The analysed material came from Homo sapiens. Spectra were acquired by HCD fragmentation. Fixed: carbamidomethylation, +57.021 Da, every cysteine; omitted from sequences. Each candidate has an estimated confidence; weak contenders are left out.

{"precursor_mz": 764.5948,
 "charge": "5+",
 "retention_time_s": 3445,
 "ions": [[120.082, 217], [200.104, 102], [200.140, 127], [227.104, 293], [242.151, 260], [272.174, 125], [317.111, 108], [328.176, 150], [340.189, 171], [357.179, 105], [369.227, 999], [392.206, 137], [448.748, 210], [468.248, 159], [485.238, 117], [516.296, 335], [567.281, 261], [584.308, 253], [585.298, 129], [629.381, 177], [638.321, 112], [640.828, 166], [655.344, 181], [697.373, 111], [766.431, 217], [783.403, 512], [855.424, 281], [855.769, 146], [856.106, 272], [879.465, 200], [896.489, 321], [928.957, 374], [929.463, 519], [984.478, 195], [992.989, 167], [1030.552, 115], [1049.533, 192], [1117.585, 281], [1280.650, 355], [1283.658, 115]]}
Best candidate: QVEQVAQLLTGSPELQLQFSNDIYSTYHLFPPR, probability 99%
Elemental formula: C174H264N44O53 | Mass error: +1.6 ppm | Bonds covered: 19 of 32 | Measured neutral mass: 3817.938 Da
Peak identities:
272.174,y2
369.227,y3
516.296,y4
629.381,y5
1030.552,y8
1117.585,y9
1280.650,y10
640.828,y10²⁺
697.373,y11²⁺
855.424,y14²⁺
928.957,y15²⁺
992.989,y16²⁺
1049.533,y17²⁺
855.769,y21³⁺
357.179,b3
485.238,b4
584.308,b5
655.344,b6
783.403,b7
896.489,b8
984.478,y16-NH3²⁺
567.281,b5-NH3
638.321,b6-NH3
879.465,b8-NH3
200.140,a2
200.104,int(AQ)
227.104,int(PE)
242.151,int(QL)
317.111,int(SND)
340.189,int(PEL)
468.248,int(PELQ)
120.082,imm(F)
856.106,y21³⁺+i
929.463,y15²⁺+i